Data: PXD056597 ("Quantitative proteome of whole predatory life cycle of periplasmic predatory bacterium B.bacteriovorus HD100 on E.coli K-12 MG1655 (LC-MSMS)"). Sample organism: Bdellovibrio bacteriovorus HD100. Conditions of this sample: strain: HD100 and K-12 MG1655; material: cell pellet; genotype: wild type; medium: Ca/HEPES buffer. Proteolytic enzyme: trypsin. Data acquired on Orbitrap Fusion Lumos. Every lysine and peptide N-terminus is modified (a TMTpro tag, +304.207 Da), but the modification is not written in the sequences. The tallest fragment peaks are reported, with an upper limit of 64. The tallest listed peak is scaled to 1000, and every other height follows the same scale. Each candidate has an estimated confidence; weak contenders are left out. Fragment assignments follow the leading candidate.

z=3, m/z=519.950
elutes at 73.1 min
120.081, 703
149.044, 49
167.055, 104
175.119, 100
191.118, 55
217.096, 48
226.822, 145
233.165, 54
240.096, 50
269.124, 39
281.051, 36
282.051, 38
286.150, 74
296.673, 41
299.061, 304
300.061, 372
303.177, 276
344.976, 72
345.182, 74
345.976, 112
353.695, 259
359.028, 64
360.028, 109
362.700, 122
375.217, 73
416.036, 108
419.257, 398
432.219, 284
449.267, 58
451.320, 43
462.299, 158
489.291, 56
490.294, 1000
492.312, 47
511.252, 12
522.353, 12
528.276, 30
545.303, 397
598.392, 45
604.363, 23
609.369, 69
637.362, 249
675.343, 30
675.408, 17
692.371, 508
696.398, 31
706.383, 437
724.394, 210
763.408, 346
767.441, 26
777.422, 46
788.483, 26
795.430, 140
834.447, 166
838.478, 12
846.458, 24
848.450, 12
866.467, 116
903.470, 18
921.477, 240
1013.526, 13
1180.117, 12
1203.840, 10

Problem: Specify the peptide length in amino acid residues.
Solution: 11 residues long.

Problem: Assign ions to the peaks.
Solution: 175.119 -> y1, 303.177 -> y2, 432.219 -> y3, 545.303 -> y4, 692.371 -> y5, 763.408 -> y6, 834.447 -> y7, 921.477 -> y8, 419.257 -> b1, 490.294 -> b2, 637.362 -> b3, 724.394 -> b4, 795.430 -> b5, 866.467 -> b6, 1013.526 -> b7, 286.150 -> y2-NH3, 528.276 -> y4-NH3, 675.343 -> y5-NH3, 903.470 -> y8-H2O, 706.383 -> b4-H2O, 777.422 -> b5-H2O, 848.450 -> b6-H2O, 462.299 -> a2, 609.369 -> a3, 696.398 -> a4, 767.441 -> a5, 838.478 -> a6, 120.081 -> immonium F

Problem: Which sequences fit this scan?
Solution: NAFSAAFLEQR 99%

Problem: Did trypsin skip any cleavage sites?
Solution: None.

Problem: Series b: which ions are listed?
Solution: b1, b2, b3, b4, b5, b6 and b7.